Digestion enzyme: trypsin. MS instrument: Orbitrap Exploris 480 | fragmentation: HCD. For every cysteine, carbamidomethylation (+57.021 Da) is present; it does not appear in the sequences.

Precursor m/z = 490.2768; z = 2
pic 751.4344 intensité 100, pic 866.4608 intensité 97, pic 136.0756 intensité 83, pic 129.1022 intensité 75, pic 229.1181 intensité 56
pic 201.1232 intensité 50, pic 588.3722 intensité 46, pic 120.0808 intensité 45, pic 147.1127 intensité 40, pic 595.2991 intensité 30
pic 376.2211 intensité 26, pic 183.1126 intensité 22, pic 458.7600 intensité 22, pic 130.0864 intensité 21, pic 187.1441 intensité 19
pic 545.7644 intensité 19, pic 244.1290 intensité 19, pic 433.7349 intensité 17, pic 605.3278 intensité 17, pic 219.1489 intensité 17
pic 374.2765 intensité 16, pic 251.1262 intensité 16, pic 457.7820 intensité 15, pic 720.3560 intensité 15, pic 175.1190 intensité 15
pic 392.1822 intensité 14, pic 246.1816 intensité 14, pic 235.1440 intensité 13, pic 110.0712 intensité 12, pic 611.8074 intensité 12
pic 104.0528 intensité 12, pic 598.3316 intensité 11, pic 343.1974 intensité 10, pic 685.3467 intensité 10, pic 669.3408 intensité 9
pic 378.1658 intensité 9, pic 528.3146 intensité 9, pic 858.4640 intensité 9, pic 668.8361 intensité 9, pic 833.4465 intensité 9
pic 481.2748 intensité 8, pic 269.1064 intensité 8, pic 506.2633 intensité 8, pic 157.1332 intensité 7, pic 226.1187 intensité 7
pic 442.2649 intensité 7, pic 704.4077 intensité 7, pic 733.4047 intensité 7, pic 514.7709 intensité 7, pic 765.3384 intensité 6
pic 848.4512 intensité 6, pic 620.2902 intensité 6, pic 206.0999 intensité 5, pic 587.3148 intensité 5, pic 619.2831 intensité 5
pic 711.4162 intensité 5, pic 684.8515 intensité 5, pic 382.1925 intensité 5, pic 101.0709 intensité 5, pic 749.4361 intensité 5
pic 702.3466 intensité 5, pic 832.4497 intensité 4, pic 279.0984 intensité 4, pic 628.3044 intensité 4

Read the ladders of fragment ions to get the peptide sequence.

Neutral mass 978.539 Da (precursor m/z 490.2768, 2+).

y ions in order from the C-terminus, measured from water plus a proton (19.018):
y1 147.1127: +128.0949 = K
y2 246.1816: +99.0689 = V
y3 374.2765: +128.0949 = K
y5 588.3722: +214.0957 = perhaps D + V (order unknown)
y6 751.4344: +163.0622 = Y
y7 866.4608: +115.0264 = D
Gap between the last y ion and the whole peptide (MH+): 113.09 = L/I

In the b series, reading runs from the N-terminus and begins at a proton (1.007):
b2 229.1181: +228.1108 = perhaps D + L/I, or E + V, or M + P (order unknown)
b3 392.1822: +163.0641 = Y
b 833.4465: +441.2643 = a stretch that the mass alone does not identify
MH+ minus water minus the last b ion: 128.09 = K

The steps fix LDY{214.0957}KVK, where a mass stands for residues that they leave open. Leu and Ile weigh the same, so both are written L.

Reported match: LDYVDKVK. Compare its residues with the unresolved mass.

VD accounts for the 214.0957 gap (calc. 214.095).
Peptide mass: 978.539 Da (calculated).

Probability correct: 0.99
Explained peaks:
mz,ion
751.43,y6
866.46,y7
136.08,immonium Y
129.10,y1-18
229.12,b2
201.12,a2
588.37,y5
147.11,y1
376.22,y6(2+)
130.09,y1-17
244.13,int DK
433.73,y7(2+)
374.28,y3
392.18,b3
246.18,y2
343.20,int VDK
378.17,int DYV
833.45,b7
481.27,parent-18(2+)
506.26,int YVDK
442.26,int VDKV
848.45,y7-18
279.10,int DY